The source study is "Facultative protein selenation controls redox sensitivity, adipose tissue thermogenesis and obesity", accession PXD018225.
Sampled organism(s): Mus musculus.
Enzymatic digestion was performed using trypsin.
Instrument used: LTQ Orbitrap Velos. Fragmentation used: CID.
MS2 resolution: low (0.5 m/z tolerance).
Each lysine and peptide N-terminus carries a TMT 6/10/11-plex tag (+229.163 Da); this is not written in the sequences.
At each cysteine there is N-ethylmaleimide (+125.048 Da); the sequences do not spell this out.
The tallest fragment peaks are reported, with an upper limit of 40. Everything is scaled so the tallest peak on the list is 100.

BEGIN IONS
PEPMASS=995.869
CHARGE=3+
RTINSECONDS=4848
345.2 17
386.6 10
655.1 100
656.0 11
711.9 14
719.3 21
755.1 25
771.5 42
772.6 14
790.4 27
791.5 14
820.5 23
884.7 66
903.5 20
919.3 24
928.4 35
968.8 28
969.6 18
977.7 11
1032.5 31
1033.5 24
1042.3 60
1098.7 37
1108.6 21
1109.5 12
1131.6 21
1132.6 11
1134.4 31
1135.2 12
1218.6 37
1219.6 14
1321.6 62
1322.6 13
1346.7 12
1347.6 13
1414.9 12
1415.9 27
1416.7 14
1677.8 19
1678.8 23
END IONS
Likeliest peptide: ALKPPCDLSMQSVEIAGTTDGIR, probability 99%
Molecular formula: C123[13C]8H219N31[15N]2O41S2; Explained intensity: 78%; Bonds covered: 11 of 22; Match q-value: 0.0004; Protein: Long-chain-fatty-acid--CoA ligase 1 (Acsl1, P41216); Observed mass: 2984.585 Da; Residues whose order the peaks leave open: A1-K3, P4-D7, L8-S9, G17-D20, G21-R23
Peak labels:
mz,ion
345.2,y3
719.3,y7
790.4,y8
903.5,y9
1032.5,y10
1131.6,y11
1218.6,y12
1346.7,y13
1677.8,y16
771.5,b3
655.1,b7 2+
755.1,b9 2+
820.5,b10 2+
884.7,b11 2+
928.4,b12 2+
977.7,b13 2+
1042.3,b14 2+
1098.7,b15 2+
1134.4,b16 2+
1321.6,b20 2+
772.6,b3 iso1
791.5,y8 iso1
1033.5,y10 iso1
1132.6,y11 iso1
1219.6,y12 iso1
1678.8,y16 iso1